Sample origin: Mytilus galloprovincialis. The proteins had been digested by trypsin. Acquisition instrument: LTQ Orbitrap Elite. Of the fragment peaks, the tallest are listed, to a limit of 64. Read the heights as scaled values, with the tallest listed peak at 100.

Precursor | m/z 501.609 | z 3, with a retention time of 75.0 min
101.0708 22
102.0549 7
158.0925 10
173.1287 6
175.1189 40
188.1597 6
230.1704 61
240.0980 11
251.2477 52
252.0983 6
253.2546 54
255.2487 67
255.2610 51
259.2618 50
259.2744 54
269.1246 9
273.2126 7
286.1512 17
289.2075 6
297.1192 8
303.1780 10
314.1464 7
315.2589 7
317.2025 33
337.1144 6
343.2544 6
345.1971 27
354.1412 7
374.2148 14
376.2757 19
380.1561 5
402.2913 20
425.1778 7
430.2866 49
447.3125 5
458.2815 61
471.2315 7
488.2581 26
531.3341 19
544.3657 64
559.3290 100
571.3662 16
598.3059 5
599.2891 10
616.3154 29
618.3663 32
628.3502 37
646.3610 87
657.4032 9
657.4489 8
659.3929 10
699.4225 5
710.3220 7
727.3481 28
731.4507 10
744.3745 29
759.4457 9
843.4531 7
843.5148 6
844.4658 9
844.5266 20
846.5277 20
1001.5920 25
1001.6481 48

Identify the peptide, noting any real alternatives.
[+229.1629]-SIESIQQNAQR (confident, 99%)

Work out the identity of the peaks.
101.0708,imm Q
102.0549,imm E
158.0925,y1-NH3
175.1189,y1
230.1704,tag ion
286.1512,y2-NH3
289.2075,a1
303.1780,y2
314.1464,int. QNA
317.2025,b1
374.2148,y3
402.2913,a2
430.2866,b2
471.2315,y4-NH3
488.2581,y4
531.3341,a3
559.3290,b3
599.2891,y5-NH3
616.3154,y5
618.3663,a4
628.3502,b4-H2O
646.3610,b4
727.3481,y6-NH3
731.4507,a5
744.3745,y6
759.4457,b5

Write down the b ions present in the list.
b1, b2, b3, b4 and b5.